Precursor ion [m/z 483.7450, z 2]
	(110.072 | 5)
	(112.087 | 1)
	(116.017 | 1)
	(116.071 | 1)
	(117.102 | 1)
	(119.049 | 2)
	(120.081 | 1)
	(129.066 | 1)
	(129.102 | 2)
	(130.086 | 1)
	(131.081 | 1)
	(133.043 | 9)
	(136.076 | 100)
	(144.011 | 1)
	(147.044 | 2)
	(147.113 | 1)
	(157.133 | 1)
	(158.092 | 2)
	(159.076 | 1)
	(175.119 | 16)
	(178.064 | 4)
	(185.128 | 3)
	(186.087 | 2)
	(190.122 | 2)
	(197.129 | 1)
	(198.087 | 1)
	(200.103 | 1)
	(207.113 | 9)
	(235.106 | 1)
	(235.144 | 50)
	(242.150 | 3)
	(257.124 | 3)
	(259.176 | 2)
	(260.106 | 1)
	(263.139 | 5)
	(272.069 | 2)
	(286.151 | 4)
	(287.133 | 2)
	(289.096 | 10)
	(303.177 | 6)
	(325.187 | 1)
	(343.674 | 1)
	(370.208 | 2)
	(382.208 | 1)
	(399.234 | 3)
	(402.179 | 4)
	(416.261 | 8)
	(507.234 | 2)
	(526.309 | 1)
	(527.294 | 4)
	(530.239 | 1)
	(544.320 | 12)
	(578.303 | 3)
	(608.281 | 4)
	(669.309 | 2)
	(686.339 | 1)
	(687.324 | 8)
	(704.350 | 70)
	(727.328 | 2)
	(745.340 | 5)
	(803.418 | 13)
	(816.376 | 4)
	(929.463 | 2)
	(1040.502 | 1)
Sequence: YVC(cam)QLQR, secure, 99%
Modified residues: carbamidomethylation on C3; Calculated monoisotopic mass: 965.4753 Da; Precursor error: +0.2 ppm; Intensity explained: 79%; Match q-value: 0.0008
Annotated peaks:
	(110.072 | 5) unknown
	(112.087 | 1) immonium R-NH3
	(116.017 | 1) unknown
	(116.071 | 1) unknown
	(117.102 | 1) unknown
	(119.049 | 2) unknown
	(120.081 | 1) unknown
	(129.066 | 1) unknown
	(129.102 | 2) unknown
	(130.086 | 1) unknown
	(131.081 | 1) unknown
	(133.043 | 9) immonium C(cam)
	(136.076 | 100) immonium Y
	(144.011 | 1) unknown
	(147.044 | 2) unknown
	(147.113 | 1) unknown
	(157.133 | 1) unknown
	(158.092 | 2) y1-NH3
	(159.076 | 1) unknown
	(175.119 | 16) y1
	(178.064 | 4) unknown
	(185.128 | 3) unknown
	(186.087 | 2) unknown
	(190.122 | 2) unknown
	(197.129 | 1) unknown
	(198.087 | 1) unknown
	(200.103 | 1) unknown
	(207.113 | 9) unknown
	(235.106 | 1) unknown
	(235.144 | 50) a2
	(242.150 | 3) internal QL
	(257.124 | 3) unknown
	(259.176 | 2) unknown
	(260.106 | 1) internal VC(cam)
	(263.139 | 5) b2
	(272.069 | 2) unknown
	(286.151 | 4) y2-NH3
	(287.133 | 2) unknown
	(289.096 | 10) internal C(cam)Q
	(303.177 | 6) y2
	(325.187 | 1) unknown
	(343.674 | 1) unknown
	(370.208 | 2) internal QLQ
	(382.208 | 1) unknown
	(399.234 | 3) y3-NH3
	(402.179 | 4) internal C(cam)QL
	(416.261 | 8) y3
	(507.234 | 2) unknown
	(526.309 | 1) y4-H2O
	(527.294 | 4) y4-NH3
	(530.239 | 1) internal C(cam)QLQ
	(544.320 | 12) y4
	(578.303 | 3) unknown
	(608.281 | 4) unknown
	(669.309 | 2) unknown
	(686.339 | 1) unknown
	(687.324 | 8) y5-NH3
	(704.350 | 70) y5
	(727.328 | 2) unknown
	(745.340 | 5) unknown
	(803.418 | 13) y6
	(816.376 | 4) unknown
	(929.463 | 2) unknown
	(1040.502 | 1) unknown

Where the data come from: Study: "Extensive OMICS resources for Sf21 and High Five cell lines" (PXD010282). The study covers Spodoptera frugiperda and Trichoplusia ni. Conditions of this sample: strain: Sf21; material: cells; extract: tryptic peptides, high pH reversed-phase prefractionated; method: MaxQuant Andromeda peak list, HCD FTMS. Proteins were subjected to digestion with trypsin. Note that fragments of known charge are reported as if singly charged.